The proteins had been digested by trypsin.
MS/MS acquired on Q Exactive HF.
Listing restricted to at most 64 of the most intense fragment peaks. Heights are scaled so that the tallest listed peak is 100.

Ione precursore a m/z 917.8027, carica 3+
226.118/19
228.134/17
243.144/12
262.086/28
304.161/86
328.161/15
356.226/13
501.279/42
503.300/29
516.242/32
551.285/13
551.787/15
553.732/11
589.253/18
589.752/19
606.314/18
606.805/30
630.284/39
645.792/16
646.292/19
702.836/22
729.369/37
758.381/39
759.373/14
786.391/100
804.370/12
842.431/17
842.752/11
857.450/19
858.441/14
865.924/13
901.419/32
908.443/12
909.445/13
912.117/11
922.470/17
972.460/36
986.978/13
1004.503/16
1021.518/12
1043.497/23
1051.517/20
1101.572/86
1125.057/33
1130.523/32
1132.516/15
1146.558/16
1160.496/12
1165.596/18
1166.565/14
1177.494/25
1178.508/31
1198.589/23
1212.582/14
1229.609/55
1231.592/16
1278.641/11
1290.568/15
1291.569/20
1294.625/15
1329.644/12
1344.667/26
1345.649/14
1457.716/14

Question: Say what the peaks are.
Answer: [(304.161, "y2"), (516.242, "y4"), (630.284, "y5"), (758.381, "y6"), (857.450, "y7"), (1004.503, "y8"), (1101.572, "y9"), (551.285, "y9++"), (1229.609, "y10"), (1344.667, "y11"), (1457.716, "y12"), (729.369, "y12++"), (865.924, "y14++"), (922.470, "y15++"), (986.978, "y16++"), (1051.517, "y17++"), (1125.057, "y18++"), (1198.589, "y19++"), (228.134, "b2"), (356.226, "b3"), (503.300, "b4"), (908.443, "b7"), (1021.518, "b8"), (1294.625, "b10"), (1212.582, "y10-NH3"), (606.314, "y10-H2O++"), (606.805, "y10-NH3++"), (243.144, "b4-H2O++"), (912.117, "precursor-NH3+++"), (226.118, "int(QP)"), (551.787, "y9++ 13C"), (909.445, "b7 13C")]

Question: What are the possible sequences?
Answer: LNKFFEEIC(+57.02)LLDQPFVKNPDER 99%

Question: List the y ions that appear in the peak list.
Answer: y2, y4, y5, y6, y7, y8, y9, y10, y11, y12, y14, y15, y16, y17, y18 and y19.

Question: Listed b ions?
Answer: b2, b3, b4, b7, b8 and b10.

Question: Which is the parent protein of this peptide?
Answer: Elongation factor Ts (tsf, A0ABM5LWE4), residues 231 to 252.